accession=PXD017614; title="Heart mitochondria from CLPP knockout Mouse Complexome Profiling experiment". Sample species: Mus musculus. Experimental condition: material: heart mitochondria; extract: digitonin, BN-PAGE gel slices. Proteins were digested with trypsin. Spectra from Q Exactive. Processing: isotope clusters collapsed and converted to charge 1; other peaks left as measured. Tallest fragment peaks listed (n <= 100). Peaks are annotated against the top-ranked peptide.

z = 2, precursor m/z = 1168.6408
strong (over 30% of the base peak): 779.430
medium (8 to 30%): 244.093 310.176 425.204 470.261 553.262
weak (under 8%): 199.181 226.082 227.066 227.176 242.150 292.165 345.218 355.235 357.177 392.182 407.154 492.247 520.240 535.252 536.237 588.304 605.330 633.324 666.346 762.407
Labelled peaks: nothing assigned
Putative peptide: unassigned